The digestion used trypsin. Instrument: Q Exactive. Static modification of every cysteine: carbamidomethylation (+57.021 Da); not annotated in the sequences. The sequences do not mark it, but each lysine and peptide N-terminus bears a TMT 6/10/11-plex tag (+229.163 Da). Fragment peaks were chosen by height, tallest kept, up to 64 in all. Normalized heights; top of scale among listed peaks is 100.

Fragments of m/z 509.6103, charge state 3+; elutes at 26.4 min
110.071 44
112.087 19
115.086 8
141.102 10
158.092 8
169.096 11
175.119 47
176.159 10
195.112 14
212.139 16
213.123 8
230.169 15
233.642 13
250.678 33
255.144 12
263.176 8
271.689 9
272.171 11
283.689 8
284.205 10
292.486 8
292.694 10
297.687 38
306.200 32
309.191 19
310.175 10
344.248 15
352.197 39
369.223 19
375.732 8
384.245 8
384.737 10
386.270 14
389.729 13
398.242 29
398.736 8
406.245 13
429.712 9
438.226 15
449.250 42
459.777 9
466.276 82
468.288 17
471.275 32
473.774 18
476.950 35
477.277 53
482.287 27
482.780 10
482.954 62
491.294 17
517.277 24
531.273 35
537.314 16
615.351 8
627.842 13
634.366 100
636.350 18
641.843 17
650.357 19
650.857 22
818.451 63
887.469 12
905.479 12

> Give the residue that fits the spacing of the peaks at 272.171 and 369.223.
The residue matching the gap of 97.052 is proline (P), residue mass 97.053.

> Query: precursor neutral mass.
1525.809 Da, where the mass equals 3 times (m/z − 1.00728).

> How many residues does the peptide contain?
A total of 11 residues.

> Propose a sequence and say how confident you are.
1. RRS(ph)PSPAPPPR 99%

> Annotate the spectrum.
y1 (175.119) | y2 (272.171) | y3 (369.223) | y4 (466.276) | y4^2 (233.642) | y5 (537.314) | y6 (634.366) | y8 (818.451) | b1 (386.270) | b2^2 (271.689) | b7^2 (531.273) | y1-17 (158.092) | y2-17 (255.144) | y3-17 (352.197) | y4-17 (449.250) | y9-98 (887.469) | b2-17^2 (263.176) | b3-98^2 (306.200) | b5-98^2 (398.242) | b5-18^2 (438.226) | b7-98^2 (482.287) | parent-98^3 (476.950) | int(PA-28) (141.102) | int(PA) (169.096) | int(PP) (195.112) | Imm-R-17 (112.087) | tag ion (230.169)

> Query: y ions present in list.
y1, y2, y3, y4, y5, y6 and y8.

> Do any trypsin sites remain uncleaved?
Cleavage did not occur after R1 and R2; the total is 2.

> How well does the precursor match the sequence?
We calculate m/z 509.6100, so the error is +0.6 ppm.

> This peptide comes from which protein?
Serine/arginine repetitive matrix protein 1 (SRRM1, Q8IYB3), residues 558 to 568.